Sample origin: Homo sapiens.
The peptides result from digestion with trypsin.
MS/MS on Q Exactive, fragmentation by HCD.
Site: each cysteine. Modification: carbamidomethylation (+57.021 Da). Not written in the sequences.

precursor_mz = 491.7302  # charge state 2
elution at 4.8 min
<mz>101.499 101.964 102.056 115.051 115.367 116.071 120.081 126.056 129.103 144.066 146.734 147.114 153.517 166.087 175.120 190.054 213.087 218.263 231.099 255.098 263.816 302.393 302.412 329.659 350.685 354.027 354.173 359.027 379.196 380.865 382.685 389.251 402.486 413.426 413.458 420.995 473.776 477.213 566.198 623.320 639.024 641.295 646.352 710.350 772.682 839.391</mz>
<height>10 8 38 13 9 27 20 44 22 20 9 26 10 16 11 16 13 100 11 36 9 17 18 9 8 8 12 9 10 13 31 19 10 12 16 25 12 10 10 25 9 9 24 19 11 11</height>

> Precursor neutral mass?
By the relation M = (m/z − 1.00728) × 2, M is 981.446 Da.

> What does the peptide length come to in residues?
Residue count: 7.

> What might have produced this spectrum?
1) (ac)-TESSM(ox)K(gg)K (prob. 99%)

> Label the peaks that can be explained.
102.06 E immonium, 255.10 b2-H2O, 116.07 a1, 147.11 y1, 623.32 y4, 646.35 y5-CH4SO, 129.10 y1-H2O, 144.07 b1, 710.35 y5, 389.25 y2, 839.39 y6, 477.21 internal SM(ox)K(gg)

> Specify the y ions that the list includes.
y1, y2, y4, y5 and y6.

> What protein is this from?
Maestro heat-like repeat-containing protein family member 1 (MROH1, Q8NDA8), residues 2 to 8.

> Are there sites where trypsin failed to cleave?
The peptide contains none.